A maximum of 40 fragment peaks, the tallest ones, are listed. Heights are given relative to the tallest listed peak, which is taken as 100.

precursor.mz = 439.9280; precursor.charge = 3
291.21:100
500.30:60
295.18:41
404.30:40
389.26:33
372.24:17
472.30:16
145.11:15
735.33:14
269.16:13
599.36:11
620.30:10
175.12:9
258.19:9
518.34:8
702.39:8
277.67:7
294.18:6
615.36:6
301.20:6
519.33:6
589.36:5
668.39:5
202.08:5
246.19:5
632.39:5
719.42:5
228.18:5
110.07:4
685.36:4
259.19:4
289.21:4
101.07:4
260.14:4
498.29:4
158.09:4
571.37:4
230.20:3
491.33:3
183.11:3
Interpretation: (itraq4)-LNQVSNNIK(itraq4) [very strong]
PTMs: an iTRAQ 4-plex tag on the N-terminus and an iTRAQ 4-plex tag on K9 | Backbone bonds with an ion: 8 of 8 | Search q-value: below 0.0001 | Protein's organism: Mus musculus | Order not fixed by the main ion series: none
Fragment matches: 101.07: imm(Q), 145.11: whole tag, 202.08: internal SN, 230.20: a1, 258.19: b1, 291.21: y1, 372.24: b2, 404.30: y2, 472.30: a3, 500.30: b3, 518.34: y3, 571.37: a4, 599.36: b4, 615.36: y4-NH3, 632.39: y4, 668.39: b5-H2O, 702.39: y5-NH3, 719.42: y5

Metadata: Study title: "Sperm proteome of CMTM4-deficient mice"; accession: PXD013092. Species: Mus musculus. Experimental condition: material: sperm; itraq mix: Cmtm4 knockout and wild type. enzyme=trypsin. Spectra were acquired on Q Exactive.